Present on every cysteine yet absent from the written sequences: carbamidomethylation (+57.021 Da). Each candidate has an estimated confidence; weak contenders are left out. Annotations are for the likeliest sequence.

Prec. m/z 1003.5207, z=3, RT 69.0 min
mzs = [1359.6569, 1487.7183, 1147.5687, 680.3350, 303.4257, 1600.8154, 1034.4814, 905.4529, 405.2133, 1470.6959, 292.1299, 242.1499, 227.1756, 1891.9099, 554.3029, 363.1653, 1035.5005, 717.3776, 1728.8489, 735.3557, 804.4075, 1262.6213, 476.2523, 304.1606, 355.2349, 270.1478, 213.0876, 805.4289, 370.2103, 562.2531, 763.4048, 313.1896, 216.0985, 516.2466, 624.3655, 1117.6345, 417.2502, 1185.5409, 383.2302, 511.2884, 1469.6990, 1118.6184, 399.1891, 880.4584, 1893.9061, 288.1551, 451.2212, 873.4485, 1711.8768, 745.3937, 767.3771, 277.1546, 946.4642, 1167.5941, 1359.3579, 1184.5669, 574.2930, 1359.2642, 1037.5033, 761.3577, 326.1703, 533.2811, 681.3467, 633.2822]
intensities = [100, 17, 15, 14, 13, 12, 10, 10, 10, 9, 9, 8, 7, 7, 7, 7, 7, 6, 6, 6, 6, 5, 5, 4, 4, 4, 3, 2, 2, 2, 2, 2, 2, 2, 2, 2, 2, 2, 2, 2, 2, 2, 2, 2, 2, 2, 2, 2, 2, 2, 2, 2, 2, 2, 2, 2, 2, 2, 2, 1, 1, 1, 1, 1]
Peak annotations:
y2 +ER: 304.1606
y3 +I: 417.2502
y4 +H: 554.3029
y5 +Y: 717.3776
y6 +S: 804.4075
y7 +T: 905.4529
y8 +E: 1034.4814
y9 +I: 1147.5687
y9 2+: 574.2930
y10 +D: 1262.6213
y11 +P: 1359.6569
y11 2+: 680.3350
y12 +Q: 1487.7183
y13 +L: 1600.8154
y14 +Q: 1728.8489
y15 +Y: 1891.9099
y15 2+: 946.4642
b2 +LL: 227.1756
b3 +Q: 355.2349
b10: 1117.6345
y12-H2O: 1469.6990
y12-NH3: 1470.6959
y12-H2O 2+: 735.3557
b5-H2O: 511.2884
b6-H2O: 624.3655
int. PD: 213.0876
int. QS: 216.0985
int. LQ: 242.1499
int. SSL-H2O: 270.1478
int. LY: 277.1546
int. SSL: 288.1551
int. YQ: 292.1299
int. AQL: 313.1896
int. PDI: 326.1703
int. YAQ: 363.1653
int. QLQ: 370.2103
int. QLY: 405.2133
int. SSLY: 451.2212
int. LYAQ: 476.2523
Match: LLQSSLYAQLYQLQPDIETSYHIER (prob. 99%)
Mods: none
Molecular formula: C136H210N34O43
Theoretical neutral mass: 3007.5291 Da
Precursor mass error: +3.7 ppm
Explained intensity: 84%
Backbone bonds with an ion: 16 of 24
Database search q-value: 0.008
Protein's organism: Drosophila virilis
Observed mass: 3007.540 Da
Specificity: one end was not made by the enzyme

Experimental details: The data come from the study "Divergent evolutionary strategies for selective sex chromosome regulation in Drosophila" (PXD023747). Source species: Drosophila virilis. Sample conditions: treatment: FLAG pull-down of MSL2vir-FLAG; extract: anti-FLAG affinity purification, on-bead tryptic digest. The proteins underwent trypsin digestion. The instrument was Q Exactive HF, and the fragmentation method was HCD.